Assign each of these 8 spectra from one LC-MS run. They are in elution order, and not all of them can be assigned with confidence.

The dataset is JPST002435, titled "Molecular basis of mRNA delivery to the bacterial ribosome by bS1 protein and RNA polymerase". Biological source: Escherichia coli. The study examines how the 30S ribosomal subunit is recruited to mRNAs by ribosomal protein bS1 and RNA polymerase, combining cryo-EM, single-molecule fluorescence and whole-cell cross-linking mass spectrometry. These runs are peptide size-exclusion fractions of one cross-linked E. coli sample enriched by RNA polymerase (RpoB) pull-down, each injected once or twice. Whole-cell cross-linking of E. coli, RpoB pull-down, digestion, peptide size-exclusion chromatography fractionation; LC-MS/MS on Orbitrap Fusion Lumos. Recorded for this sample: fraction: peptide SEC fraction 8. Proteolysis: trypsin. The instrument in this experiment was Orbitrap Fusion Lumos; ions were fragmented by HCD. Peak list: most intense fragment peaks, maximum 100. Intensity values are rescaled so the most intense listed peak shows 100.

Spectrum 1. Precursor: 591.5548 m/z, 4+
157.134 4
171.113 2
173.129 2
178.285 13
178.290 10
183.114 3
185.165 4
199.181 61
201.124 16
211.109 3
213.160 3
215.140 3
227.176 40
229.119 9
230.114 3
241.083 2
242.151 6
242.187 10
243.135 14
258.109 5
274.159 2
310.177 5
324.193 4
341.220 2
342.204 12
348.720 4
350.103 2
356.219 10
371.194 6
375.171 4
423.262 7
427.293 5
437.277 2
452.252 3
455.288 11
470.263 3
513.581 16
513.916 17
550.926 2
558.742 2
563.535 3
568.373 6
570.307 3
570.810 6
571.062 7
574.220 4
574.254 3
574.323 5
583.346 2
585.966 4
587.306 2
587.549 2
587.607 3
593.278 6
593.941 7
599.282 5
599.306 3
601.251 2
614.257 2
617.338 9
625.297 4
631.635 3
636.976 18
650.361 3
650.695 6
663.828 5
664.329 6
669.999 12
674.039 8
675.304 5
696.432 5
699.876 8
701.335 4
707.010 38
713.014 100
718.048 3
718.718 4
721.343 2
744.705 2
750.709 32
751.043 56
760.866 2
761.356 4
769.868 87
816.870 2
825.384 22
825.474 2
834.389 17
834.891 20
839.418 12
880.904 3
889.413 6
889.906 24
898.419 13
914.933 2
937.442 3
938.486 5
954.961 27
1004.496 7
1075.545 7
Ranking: {"ILEVLQEPDNHHVSAE(+14.02)DLYK": "tentative", "ILEVLQEPDNHHVSAED(+14.02)LYK": "speculative"}
The site of the modification is ambiguous.
Labelled peaks under the best match:
185.165,int(VL-CO)
199.181,a2
201.124,int(EV-CO)
211.109,int(EV-H2O)
213.160,int(VL)
215.140,int(LE-CO)
227.176,b2
229.119,int(EV)
230.114,int(QE-CO)
242.151,int(LQ)
243.135,int(LE)
258.109,int(QE)
310.177,y2
324.193,int(LEV-H2O)
341.220,int(VLQ)
342.204,int(LEV)
356.219,b3
371.194,int(LQE)
423.262,y3
427.293,a4
437.277,b4-H2O
455.288,b4
470.263,int(EVLQ)
513.581,y13^3
513.916,y13^3 iso1
568.373,b5
599.282,y15^3
601.251,int(PDNHH)
636.976,y16^3
663.828,y11^2
664.329,y11^2 iso1
669.999,y17^3
696.432,b6
713.014,y18^3
721.343,y12^2
750.709,y19^3
751.043,y19^3 iso1
760.866,y13-H2O^2
761.356,y13-NH3^2
769.868,y13^2
825.384,y14-H2O^2
825.474,b7
834.389,y14^2
834.891,y14^2 iso1
839.418,y7
889.413,y15-H2O^2
889.906,y15-NH3^2
898.419,y15^2
938.486,y8
954.961,y16^2
1004.496,y17^2
1075.545,y9

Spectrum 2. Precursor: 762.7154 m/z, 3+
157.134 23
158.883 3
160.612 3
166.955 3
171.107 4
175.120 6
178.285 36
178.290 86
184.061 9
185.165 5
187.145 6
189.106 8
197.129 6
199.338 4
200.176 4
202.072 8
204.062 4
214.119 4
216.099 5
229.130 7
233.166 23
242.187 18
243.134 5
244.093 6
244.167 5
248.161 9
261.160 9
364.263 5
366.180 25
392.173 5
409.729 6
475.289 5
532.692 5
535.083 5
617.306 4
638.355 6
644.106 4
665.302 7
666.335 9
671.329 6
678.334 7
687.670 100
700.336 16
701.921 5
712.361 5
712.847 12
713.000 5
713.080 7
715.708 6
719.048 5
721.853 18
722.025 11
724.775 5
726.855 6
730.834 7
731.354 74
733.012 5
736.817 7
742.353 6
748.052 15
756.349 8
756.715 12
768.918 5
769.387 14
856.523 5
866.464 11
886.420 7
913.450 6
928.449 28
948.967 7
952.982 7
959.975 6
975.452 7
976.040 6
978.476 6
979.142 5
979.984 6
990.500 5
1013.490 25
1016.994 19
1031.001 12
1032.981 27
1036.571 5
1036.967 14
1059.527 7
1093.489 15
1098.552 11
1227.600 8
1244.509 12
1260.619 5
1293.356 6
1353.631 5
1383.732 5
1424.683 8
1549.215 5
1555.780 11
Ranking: {"IFEAAELSHQTNTLPE(+14.02)VC(+57.02)GR": "tentative"}
Labelled peaks:
175.120,y1
233.166,a2
261.160,b2
366.180,y6^2
392.173,y3
671.329,b12^2
712.847,b13-H2O^2
721.853,b13^2
731.354,y6
756.715,precursor-H2O^3
769.387,b14-H2O^2
913.450,y16^2
948.967,y17^2
1013.490,y18^2
1059.527,y9
1227.600,b11
1424.683,b13-H2O
1555.780,b14

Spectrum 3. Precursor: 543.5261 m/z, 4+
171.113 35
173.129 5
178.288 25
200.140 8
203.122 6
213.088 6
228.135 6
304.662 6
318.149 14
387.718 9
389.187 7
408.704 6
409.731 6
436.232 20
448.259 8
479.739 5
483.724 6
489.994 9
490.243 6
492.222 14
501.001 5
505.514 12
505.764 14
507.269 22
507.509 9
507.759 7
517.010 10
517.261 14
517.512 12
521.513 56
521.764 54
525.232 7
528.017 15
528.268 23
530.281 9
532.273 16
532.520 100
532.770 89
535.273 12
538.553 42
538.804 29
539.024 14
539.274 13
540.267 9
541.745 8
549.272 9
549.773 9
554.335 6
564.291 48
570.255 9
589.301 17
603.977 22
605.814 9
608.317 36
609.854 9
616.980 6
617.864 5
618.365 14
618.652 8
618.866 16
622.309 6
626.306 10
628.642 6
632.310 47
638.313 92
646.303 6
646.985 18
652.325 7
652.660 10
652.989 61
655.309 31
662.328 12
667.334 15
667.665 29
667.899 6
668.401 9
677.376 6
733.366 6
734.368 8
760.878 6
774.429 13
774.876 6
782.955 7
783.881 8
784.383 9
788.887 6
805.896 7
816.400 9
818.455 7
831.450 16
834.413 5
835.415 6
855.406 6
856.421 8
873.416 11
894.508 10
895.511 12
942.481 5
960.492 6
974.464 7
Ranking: {"GLM(+15.99)AKPDGSIIETPITANFR with an aluminium ion in place of three protons (+23.958 Da); the site is not settled": "tentative"}
Labelled peaks:
171.113,b2
304.662,y5^2
318.149,b3
389.187,b4
409.731,y7^2
436.232,y3
490.243,y4-NH3
501.001,y18^4
507.269,y4
539.024,precursor-H2O^4
539.274,precursor-NH3^4
608.317,y5
618.652,y17^3
667.665,y18^3
818.455,y7
855.406,b9-H2O
873.416,b9

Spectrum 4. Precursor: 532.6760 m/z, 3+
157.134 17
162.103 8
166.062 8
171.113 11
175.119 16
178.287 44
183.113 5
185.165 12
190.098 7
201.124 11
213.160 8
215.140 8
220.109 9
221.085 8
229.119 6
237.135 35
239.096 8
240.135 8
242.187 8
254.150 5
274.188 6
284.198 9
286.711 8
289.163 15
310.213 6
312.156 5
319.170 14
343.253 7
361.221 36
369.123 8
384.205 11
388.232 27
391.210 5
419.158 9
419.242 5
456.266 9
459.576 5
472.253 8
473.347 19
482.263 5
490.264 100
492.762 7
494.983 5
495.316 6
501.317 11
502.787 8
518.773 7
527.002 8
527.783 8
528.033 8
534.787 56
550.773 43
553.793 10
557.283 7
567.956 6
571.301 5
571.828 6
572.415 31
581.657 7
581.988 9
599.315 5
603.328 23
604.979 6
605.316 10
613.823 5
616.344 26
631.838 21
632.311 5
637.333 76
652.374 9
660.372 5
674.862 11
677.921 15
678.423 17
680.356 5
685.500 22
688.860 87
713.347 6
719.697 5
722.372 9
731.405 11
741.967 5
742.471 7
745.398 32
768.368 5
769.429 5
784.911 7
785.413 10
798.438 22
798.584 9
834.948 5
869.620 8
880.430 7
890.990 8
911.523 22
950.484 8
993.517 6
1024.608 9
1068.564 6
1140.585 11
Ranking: {"LKENLEALLVALK(+14.02)K": "speculative"}
Labelled peaks:
242.187,b2
286.711,y5^2
343.253,y6^2
391.210,b7-NH3^2
456.266,b8^2
473.347,y4
494.983,y13^3
495.316,y13^3 iso1
527.002,precursor-NH3^3
572.415,y5
677.921,y12^2
678.423,y12^2 iso1
685.500,y6
741.967,y13^2
742.471,y13^2 iso1
798.438,b7
798.584,y7
869.620,y8
911.523,b8
1024.608,b9

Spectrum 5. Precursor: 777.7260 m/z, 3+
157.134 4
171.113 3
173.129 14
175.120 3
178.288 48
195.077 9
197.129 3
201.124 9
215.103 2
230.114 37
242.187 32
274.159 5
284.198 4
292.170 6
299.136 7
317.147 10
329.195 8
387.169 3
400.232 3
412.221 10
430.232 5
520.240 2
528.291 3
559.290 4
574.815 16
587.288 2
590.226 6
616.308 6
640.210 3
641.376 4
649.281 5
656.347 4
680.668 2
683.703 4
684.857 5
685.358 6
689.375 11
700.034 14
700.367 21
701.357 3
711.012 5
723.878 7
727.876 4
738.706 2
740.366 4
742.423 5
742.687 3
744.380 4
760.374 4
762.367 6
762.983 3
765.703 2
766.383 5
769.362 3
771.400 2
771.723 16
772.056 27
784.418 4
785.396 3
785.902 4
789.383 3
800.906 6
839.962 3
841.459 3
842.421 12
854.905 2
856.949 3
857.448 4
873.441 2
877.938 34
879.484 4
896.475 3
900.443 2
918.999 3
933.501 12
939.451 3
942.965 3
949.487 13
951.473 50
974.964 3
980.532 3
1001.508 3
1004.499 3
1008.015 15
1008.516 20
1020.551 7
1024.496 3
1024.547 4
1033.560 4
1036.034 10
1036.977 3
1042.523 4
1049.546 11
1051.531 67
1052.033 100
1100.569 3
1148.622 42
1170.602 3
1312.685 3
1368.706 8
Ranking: {"TQSLFAN(-17.03)AFGYPATHTIQAPGR": "tentative"}
Labelled peaks:
173.129,int(SL-CO)
175.120,y1
201.124,int(SL)
230.114,b2
299.136,b3-H2O
317.147,b3
329.195,y3
387.169,int(FAN(-17.03)A)
400.232,y4
412.221,b4-H2O
430.232,b4
528.291,y5
559.290,b5-H2O
574.815,y11^2
641.376,y6
656.347,y12^2
684.857,y13^2
685.358,y13^2 iso1
701.357,y20^3
742.423,y7
771.723,precursor-H2O^3
772.056,precursor-NH3^3
785.396,y15-NH3^2
785.902,y15-NH3^2 iso1
842.421,y16^2
877.938,y17^2
879.484,y8
942.965,y18-NH3^2
951.473,y18^2
980.532,y9
1008.015,y19^2
1008.516,y19^2 iso1
1033.560,y10-H2O
1042.523,y20-H2O^2
1051.531,y20^2
1052.033,y20^2 iso1
1148.622,y11
1368.706,y13

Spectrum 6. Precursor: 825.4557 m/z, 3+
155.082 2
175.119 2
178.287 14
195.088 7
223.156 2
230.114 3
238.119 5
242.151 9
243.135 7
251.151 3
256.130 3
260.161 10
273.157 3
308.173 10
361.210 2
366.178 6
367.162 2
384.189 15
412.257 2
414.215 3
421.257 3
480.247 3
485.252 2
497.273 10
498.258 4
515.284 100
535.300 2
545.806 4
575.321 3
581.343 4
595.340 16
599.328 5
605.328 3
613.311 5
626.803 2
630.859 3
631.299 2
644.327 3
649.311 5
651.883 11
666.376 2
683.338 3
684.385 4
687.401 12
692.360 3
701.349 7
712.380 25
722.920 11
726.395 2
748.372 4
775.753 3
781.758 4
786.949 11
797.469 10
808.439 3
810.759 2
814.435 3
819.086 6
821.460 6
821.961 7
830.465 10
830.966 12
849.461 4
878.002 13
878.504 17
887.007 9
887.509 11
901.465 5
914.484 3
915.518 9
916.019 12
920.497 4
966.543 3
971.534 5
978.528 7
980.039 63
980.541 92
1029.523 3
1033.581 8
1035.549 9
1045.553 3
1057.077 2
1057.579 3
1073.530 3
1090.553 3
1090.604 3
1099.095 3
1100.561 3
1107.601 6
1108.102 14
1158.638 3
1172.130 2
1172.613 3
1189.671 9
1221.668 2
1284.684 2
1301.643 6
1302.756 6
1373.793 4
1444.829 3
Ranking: unassigned

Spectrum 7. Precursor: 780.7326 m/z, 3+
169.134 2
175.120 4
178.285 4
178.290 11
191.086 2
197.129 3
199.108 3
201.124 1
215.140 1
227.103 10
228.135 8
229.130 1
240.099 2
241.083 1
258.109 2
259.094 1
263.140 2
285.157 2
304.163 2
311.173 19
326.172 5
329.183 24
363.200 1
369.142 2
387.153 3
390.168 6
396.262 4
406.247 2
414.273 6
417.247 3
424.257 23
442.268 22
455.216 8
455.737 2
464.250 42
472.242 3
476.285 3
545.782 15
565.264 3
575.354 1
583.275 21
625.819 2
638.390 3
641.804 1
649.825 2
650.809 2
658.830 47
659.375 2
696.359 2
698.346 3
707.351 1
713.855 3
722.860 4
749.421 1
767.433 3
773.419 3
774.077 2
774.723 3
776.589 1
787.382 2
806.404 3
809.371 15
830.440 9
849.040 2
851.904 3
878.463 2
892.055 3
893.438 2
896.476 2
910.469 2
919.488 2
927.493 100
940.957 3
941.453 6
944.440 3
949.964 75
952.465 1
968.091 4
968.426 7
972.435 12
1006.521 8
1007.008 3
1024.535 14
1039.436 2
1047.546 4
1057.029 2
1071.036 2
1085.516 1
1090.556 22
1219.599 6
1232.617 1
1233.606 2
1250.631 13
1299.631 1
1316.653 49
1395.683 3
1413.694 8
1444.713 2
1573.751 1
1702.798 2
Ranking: {"INTIPVEEQPEYPGNLELER": "firm"}
Labelled peaks:
169.134,int(PV-CO)
175.120,y1
197.129,int(PV)
199.108,int(PE-CO)
215.140,int(TI)
227.103,int(PE)
228.135,b2
240.099,int(EQ-H2O)
241.083,int(EE-H2O)
258.109,int(EQ)
259.094,int(EE)
285.157,int(GNL)
304.163,y2
311.173,b3-H2O
326.172,int(PVE)
329.183,b3
369.142,int(EEQ-H2O)
387.153,int(EEQ)
390.168,int(PEY)
414.273,a4
417.247,y3
424.257,b4-H2O
442.268,b4
455.216,int(PVEE)
455.737,y8-NH3^2
464.250,y8^2
545.782,y9^2
583.275,int(PVEEQ)
638.390,b6
649.825,y11-H2O^2
658.830,y11^2
659.375,y5
713.855,y12-H2O^2
722.860,y12^2
749.421,b7-H2O
767.433,b7
773.419,y6
774.723,precursor-H2O^3
787.382,y13^2
830.440,y7
851.904,y14^2
878.463,b8-H2O
896.476,b8
910.469,y8-NH3
927.493,y8
940.957,y16-H2O^2
941.453,y16-NH3^2
949.964,y16^2
1024.535,b9
1057.029,y18^2
1090.556,y9
1219.599,y10
1232.617,b11-H2O
1233.606,b11-NH3
1250.631,b11
1299.631,y11-NH3
1316.653,y11
1395.683,b12-H2O
1413.694,b12
1444.713,y12
1573.751,y13
1702.798,y14

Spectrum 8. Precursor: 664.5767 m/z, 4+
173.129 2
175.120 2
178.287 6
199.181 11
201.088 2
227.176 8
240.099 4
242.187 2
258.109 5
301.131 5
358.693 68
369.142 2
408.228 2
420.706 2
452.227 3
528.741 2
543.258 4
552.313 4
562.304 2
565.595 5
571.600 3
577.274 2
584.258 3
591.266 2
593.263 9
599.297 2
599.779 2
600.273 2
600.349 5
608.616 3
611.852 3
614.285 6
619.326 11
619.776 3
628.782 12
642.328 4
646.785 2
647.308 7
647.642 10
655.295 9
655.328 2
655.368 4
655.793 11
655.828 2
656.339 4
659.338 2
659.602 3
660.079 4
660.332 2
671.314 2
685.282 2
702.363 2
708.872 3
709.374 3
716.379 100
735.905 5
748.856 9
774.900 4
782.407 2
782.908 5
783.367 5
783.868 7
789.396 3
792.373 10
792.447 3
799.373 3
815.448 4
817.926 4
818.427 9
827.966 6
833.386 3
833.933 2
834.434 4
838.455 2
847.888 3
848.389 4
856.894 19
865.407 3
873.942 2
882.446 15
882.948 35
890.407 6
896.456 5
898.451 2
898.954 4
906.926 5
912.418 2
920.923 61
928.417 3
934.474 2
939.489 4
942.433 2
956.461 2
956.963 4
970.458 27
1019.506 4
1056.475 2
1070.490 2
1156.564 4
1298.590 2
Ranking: {"HYEIVFMVHPDQSEQVPGMIE(+14.02)R": "good"}
Labelled peaks:
175.120,y1
240.099,int(EQ-H2O)
258.109,int(EQ)
301.131,b2
358.693,y6^2
408.228,y7^2
543.258,b4
562.304,y4
571.600,b14^3
614.285,b15^3
619.326,y5
642.328,b5
647.308,b16^3
647.642,b16^3 iso1
660.079,precursor-H2O^4
660.332,precursor-H2O^4 iso1
685.282,int(PDQSEQ)
716.379,y6
748.856,b12^2
783.367,b13-H2O^2
783.868,b13-H2O^2 iso1
789.396,b6
792.373,b13^2
815.448,y7
847.888,b14-H2O^2
848.389,b14-NH3^2
856.894,b14^2
912.418,b15-NH3^2
920.923,b15^2
970.458,b16^2
1019.506,b8
1156.564,b9